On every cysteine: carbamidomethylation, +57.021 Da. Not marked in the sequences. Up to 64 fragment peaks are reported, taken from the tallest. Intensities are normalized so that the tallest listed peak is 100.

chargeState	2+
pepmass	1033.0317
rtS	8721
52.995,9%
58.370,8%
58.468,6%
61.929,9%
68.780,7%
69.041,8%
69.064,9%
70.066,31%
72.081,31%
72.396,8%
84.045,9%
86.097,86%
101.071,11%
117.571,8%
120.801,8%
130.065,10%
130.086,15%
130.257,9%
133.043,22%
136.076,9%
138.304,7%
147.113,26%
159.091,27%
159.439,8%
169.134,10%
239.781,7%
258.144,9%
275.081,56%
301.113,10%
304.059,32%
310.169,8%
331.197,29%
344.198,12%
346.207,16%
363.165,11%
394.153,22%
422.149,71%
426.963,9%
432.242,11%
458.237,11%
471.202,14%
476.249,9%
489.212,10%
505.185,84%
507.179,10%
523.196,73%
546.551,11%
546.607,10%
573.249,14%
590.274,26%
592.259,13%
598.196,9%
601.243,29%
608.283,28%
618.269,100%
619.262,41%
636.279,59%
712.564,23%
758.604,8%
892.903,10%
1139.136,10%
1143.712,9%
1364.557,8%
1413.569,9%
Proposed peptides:
1. CNFTLPMIVAPELFTPSK 0.90
PTMs: only the fixed ones | Molecular formula: C95H149N21O26S2 | Cleavages seen: 7 of 17 | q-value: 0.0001 | Taxon: Cryptococcus neoformans | Precursor neutral mass: 2064.049 Da | Residues whose order the peaks leave open: C1-N2, P6-F14, P16-S17
Identified fragments:
- 70.066: immonium P
- 72.081: immonium V
- 84.045: immonium E-H2O
- 86.097: immonium L/I
- 130.086: y1-NH3
- 133.043: a1
- 147.113: y1
- 275.081: b2
- 331.197: y3
- 344.198: int. MIV
- 363.165: int. NFT
- 394.153: a3
- 422.149: b3
- 432.242: y4
- 476.249: int. NFTL
- 505.185: b4-H2O
- 523.196: b4
- 608.283: a5
- 618.269: b5-H2O
- 636.279: b5

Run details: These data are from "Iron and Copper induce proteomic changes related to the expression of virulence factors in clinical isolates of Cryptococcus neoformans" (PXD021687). The sample is from Cryptococcus neoformans VNI. Recorded for this sample: strain: clinical isolate 2807 (VNI); material: cytoplasmic protein extract of yeast cells; medium: minimal medium. The proteins underwent trypsin digestion. The mass spectrometer used for acquisition was Q Exactive HF.